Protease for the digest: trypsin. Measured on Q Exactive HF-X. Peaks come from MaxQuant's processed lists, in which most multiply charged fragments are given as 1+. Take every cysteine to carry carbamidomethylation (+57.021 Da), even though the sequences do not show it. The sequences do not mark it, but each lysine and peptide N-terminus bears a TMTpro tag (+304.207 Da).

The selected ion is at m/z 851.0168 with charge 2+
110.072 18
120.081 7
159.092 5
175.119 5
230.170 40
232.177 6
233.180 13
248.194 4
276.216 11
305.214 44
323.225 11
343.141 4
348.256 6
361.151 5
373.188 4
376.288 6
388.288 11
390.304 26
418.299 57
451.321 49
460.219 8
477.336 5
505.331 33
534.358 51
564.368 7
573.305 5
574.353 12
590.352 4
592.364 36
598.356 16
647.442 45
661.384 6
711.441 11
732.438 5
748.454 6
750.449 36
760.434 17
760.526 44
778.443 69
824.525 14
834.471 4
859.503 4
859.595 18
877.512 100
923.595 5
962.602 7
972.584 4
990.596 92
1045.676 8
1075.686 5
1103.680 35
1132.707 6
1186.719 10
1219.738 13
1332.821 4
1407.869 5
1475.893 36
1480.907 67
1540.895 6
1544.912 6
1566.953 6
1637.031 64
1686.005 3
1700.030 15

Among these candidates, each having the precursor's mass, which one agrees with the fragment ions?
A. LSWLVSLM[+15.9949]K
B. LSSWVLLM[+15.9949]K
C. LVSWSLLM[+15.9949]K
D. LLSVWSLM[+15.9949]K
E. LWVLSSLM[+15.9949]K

B (LSSWVLLM[+15.9949]K). Compare the matched b and y ions: 7 for A, 12 for B, 8 for C, 6 for D and 6 for E.

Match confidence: near certain
Peak identities: y1 at 451.321; y2 at 598.356; y3 at 711.441; y4 at 824.525; y5 at 923.595; b1 at 418.299; b2 at 505.331; b3 at 592.364; b4 at 778.443; b5 at 877.512; b6 at 990.596; b7 at 1103.680; y2-CH4SO at 534.358; y3-CH4SO at 647.442; y4-CH4SO at 760.526; y5-CH4SO at 859.595; y6-CH4SO at 1045.676; y7-CH4SO at 1132.707; y8-CH4SO at 1219.738; b3-H2O at 574.353; b4-H2O at 760.434; b5-H2O at 859.503; b6-H2O at 972.584; b8-CH4SO at 1186.719; a1 at 390.304; a2 at 477.336; a3 at 564.368; a4 at 750.449; a6 at 962.602; a7 at 1075.686; internal-SSW-H2O at 343.141; internal-SSW at 361.151; internal-SWV at 373.188; internal-SSWV at 460.219; W immonium at 159.092; whole tag at 305.214